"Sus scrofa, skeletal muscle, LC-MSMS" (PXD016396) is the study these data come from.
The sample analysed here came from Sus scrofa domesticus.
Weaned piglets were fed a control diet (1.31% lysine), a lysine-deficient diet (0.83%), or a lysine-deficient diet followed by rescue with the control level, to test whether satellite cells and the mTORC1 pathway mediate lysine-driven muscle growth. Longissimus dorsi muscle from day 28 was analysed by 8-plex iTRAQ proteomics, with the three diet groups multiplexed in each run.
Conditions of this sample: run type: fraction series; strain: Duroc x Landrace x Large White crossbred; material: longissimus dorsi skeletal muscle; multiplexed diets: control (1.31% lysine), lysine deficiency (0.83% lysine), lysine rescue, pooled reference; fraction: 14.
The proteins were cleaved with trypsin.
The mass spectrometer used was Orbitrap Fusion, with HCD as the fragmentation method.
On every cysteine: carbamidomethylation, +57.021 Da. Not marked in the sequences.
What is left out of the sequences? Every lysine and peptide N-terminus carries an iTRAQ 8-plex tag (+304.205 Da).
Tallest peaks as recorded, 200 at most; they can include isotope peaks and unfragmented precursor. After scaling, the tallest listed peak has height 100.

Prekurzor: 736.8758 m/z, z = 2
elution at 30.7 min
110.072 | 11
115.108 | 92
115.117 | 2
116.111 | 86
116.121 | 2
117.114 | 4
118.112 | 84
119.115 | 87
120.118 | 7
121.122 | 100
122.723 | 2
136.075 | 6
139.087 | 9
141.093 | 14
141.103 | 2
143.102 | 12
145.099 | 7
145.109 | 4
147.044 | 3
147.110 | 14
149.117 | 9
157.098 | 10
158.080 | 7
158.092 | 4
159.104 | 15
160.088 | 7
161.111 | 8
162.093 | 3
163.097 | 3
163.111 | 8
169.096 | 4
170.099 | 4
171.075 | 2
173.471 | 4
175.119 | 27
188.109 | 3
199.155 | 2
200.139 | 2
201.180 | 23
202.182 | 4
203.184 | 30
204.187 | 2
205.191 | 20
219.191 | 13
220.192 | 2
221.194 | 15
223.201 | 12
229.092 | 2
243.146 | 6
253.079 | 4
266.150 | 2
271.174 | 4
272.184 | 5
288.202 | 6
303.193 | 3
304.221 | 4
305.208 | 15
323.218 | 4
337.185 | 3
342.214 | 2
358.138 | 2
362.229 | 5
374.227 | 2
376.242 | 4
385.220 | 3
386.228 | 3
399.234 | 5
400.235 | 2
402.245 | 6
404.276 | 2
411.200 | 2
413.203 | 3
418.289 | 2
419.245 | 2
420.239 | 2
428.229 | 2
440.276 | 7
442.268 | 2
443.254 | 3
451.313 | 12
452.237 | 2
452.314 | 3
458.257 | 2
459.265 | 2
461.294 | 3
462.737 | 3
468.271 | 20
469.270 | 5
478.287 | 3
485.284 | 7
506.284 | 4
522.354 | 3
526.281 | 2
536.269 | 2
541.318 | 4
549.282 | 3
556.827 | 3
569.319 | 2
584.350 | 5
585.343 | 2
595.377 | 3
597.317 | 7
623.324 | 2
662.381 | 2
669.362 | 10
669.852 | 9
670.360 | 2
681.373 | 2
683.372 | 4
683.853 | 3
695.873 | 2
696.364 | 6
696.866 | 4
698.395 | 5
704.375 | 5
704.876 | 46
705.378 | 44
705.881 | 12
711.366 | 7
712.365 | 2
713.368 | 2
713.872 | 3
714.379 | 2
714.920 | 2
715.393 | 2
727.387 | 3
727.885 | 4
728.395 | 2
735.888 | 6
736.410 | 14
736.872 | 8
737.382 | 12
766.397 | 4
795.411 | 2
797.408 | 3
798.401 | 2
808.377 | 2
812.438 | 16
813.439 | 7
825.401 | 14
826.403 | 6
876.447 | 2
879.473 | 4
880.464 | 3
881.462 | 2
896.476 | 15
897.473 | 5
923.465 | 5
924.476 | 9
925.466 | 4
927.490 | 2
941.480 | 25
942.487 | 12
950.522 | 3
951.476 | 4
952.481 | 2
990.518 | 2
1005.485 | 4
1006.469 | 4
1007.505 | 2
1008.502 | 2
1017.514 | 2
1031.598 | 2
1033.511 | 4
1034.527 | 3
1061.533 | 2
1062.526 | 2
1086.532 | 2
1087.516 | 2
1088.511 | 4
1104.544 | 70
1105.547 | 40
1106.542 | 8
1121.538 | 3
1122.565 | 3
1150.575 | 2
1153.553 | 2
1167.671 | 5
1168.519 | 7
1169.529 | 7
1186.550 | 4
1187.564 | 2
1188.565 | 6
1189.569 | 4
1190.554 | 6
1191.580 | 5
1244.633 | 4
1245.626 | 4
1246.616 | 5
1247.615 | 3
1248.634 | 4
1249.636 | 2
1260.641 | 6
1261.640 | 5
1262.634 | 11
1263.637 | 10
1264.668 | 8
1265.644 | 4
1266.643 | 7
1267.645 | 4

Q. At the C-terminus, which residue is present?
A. It is arginine (R).

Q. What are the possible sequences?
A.
* YENNVM[+15.9949]NIR	confident, 99%

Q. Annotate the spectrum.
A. y_1 +R at 175.119; y_2 +I at 288.202; y_3 +N at 402.245; y_4 +M[+15.9949] at 549.282; y_7 +NNV at 876.447; y_8 +E at 1005.485; b_1 +Y at 468.271; b_2 +E at 597.317; b_3 +N at 711.366; b_4 +N at 825.401; b_5 +V at 924.476; y_1-NH3 at 158.092; y_2-NH3 at 271.174; y_3-NH3 at 385.220; y_4-CH4SO at 485.284; y_5-CH4SO at 584.350; y_6-CH4SO at 698.395; y_7-CH4SO at 812.438; y_8-CH4SO at 941.480; b_4-NH3 at 808.377; b_6-CH4SO at 1007.505; b_7-NH3 at 1168.519; a_1 at 440.276; a_2 at 569.319; a_3 at 683.372; a_4 at 797.408; a_5 at 896.476; p-CH4SO^2 at 704.876; p-H2O^2 at 727.885; p^2 at 736.872; Imm-Y at 136.075; reporter ion at 115.108; reporter ion at 115.117; reporter ion at 116.111; reporter ion at 116.121; reporter ion at 117.114; reporter ion at 118.112; reporter ion at 119.115; reporter ion at 120.118; reporter ion at 121.122; p-CH4SO^2 13C at 705.378; p-CH4SO^2 13C2 at 705.881; b_3 13C at 712.365; y_7-CH4SO 13C at 813.439; b_4 13C at 826.403; a_5 13C at 897.473; y_8-CH4SO 13C at 942.487; b_6-CH4SO 13C at 1008.502; b_7-NH3 13C at 1169.529

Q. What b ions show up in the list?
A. b1, b2, b3, b4 and b5.